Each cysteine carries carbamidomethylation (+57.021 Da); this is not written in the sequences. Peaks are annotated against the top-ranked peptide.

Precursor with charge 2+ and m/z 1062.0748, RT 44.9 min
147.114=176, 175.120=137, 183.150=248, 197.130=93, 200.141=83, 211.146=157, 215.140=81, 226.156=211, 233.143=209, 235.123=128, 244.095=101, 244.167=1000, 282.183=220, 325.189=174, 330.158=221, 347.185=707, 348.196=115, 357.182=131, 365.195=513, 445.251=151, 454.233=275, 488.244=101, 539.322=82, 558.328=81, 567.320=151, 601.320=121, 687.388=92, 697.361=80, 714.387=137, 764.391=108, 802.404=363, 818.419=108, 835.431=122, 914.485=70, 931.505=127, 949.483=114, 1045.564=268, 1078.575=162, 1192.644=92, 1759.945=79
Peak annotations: 147.114 [y1], 244.167 [y2], 488.244 [y4], 601.320 [y5], 764.391 [y6], 835.431 [y7], 1045.564 [y9], 1192.644 [y10], 365.195 [b3], 818.419 [b7], 931.505 [b8], 1078.575 [b9], 226.156 [y2-H2O], 347.185 [b3-H2O], 914.485 [b8-NH3], 200.141 [a2], 183.150 [int(PL-CO)], 211.146 [int(PL)], 235.123 [int(HP)], 244.095 [int(NE)], 282.183 [int(PLA)], 325.189 [int(PLN)], 348.196 [int(LAY)], 357.182 [int(LNE)], 445.251 [int(PLAY)], 454.233 [int(PLNE)], 567.320 [int(PLNEL)], 714.387 [int(PLNELF)]
ID: NLHPLNELFPLAYIEDPK [99%]
Elemental formula: C100H151N23O28
Monoisotopic mass: 2122.1099 Da
Precursor error: +11.8 ppm
Explained intensity: 78%
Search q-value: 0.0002
Residues whose order the peaks leave open: N1-H3, P4-E7, P10-L11, E15-D16

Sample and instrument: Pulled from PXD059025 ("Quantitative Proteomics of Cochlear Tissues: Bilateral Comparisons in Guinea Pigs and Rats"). Species listed for the study: Rattus norvegicus and Cavia porcellus. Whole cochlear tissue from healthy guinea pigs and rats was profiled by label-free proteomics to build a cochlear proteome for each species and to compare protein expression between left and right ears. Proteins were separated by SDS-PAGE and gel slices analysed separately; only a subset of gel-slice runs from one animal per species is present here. Sample conditions: run type: fraction series; material: cochlea (whole tissue); health: healthy; extract: SDS-PAGE in-gel trypsin digest; fraction: gel slice 2. Proteins were digested with trypsin. Note that the data were acquired on Q Exactive with HCD fragmentation.